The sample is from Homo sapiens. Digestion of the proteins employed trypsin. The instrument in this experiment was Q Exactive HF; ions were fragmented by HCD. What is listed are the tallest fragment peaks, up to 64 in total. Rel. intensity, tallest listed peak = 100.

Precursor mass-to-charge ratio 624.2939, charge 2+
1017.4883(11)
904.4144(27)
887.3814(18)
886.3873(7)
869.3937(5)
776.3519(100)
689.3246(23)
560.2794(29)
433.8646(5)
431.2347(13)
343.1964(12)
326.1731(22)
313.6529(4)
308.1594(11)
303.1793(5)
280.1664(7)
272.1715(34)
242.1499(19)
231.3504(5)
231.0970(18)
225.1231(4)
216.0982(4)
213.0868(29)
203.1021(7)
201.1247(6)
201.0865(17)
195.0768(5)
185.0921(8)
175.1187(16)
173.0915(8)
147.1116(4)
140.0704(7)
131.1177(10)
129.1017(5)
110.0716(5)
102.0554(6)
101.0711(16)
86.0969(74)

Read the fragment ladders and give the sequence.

From precursor m/z 624.2939 and charge 2+, the neutral mass comes to 1246.573 Da.

y ladder, read from the C-terminal end, beginning with water plus a proton (19.018):
y1 175.1187: +156.1009 = R
y2 303.1793: +128.0606 = Q
y3 431.2347: +128.0554 = Q
y4 560.2794: +129.0447 = E
y5 689.3246: +129.0452 = E
y6 776.3519: +87.0273 = S
y7 904.4144: +128.0625 = Q
y8 1017.4883: +113.0739 = L/I
Going from the last y ion to the whole peptide (MH+): 230.09 = a gap consistent with E + T, or M + V

Reading, N- to C-terminus: <gap 230.09>LQSEEQQR (unresolved stretches are given as masses). L = Leu or Ile.

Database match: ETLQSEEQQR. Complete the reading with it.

230.09 Da is ET, whose residues add up to 230.090.
The whole peptide comes to 1246.579 Da, against 1246.573 measured.

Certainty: 0.99
Peak assignments:
m/z 175.1187: y1
m/z 303.1793: y2
m/z 431.2347: y3
m/z 560.2794: y4
m/z 689.3246: y5
m/z 776.3519: y6
m/z 904.4144: y7
m/z 1017.4883: y8
m/z 231.0970: b2
m/z 886.3873: y7-H2O
m/z 887.3814: y7-NH3
m/z 213.0868: b2-H2O
m/z 326.1731: b3-H2O
m/z 102.0554: a1
m/z 203.1021: a2
m/z 216.0982: internal-QS
m/z 242.1499: internal-LQ
m/z 343.1964: internal-TLQ
m/z 86.0969: imm(L/I)
m/z 101.0711: imm(Q)